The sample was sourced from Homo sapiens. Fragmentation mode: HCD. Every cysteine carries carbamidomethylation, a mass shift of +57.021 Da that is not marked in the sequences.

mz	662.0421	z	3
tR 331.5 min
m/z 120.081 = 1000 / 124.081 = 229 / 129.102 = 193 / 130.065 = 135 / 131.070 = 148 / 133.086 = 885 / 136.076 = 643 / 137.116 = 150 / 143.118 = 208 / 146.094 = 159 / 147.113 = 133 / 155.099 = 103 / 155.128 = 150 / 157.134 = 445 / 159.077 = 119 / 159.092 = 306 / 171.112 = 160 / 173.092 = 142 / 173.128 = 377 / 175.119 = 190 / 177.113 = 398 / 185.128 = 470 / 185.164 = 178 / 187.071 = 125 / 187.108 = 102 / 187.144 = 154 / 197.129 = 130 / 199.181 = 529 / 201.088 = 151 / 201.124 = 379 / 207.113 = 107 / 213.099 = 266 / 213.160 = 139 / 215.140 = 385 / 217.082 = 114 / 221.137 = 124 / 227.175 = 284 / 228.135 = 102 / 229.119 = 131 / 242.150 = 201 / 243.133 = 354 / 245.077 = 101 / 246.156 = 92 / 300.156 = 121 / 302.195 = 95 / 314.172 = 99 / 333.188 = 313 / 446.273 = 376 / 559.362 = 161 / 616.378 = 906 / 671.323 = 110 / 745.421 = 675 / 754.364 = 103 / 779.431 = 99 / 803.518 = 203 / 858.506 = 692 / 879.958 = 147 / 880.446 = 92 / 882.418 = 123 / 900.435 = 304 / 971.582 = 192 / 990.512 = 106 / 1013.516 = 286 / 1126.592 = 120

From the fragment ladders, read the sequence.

The uncharged mass of the precursor at m/z 662.0421 (3+) is 1983.104 Da.

y ions read from the C-terminal end; the starting point is water plus a proton (19.018):
y1 175.119: +156.101 = R
y2 246.156: +71.037 = A
y3 333.188: +87.032 = S
y4 446.273: +113.085 = L/I
y5 559.362: +113.089 = L/I
y6 616.378: +57.016 = G
y7 745.421: +129.043 = E
y8 858.506: +113.085 = L/I
y9 971.582: +113.076 = L/I
The last y ion falls 1012.53 short of MH+, which corresponds to an unresolved gap

Reading from the N-terminal end, the b series starts at a proton (1.007):
b2 185.128: +184.121 = tentatively A + L/I, order unknown
b3 314.172: +129.044 = E
b 671.323: +357.151 = an unresolved gap
b 900.435: +229.112 = tentatively Q + T, order unknown
b 1013.516: +113.081 = L/I
b 1126.592: +113.076 = L/I

That gives [184.121]E[357.151][229.112]LLLEGLLSAR; these steps do not settle the rest. Read L as L or I.

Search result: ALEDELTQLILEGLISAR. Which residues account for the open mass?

184.121 = AL (calculated 184.121)
357.151 = DEL (calculated 357.154)
229.112 = TQ (calculated 229.106)
The peptide's calculated mass is 1983.089 Da.

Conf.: confident
Peaks accounted for: y1 +R (175.12), y2 +A (246.16), y3 +S (333.19), y4 +I (446.27), y5 +L (559.36), y6 +G (616.38), y7 +E (745.42), y8 +L (858.51), y9 +I (971.58), b2 +AL (185.13), b3 +E (314.17), b6 +DEL (671.32), b8 +TQ (900.44), b9 +L (1013.52), b10 +I (1126.59), b7-18 (754.36), b8-18 (882.42), a2 (157.13), internal LEG (300.16)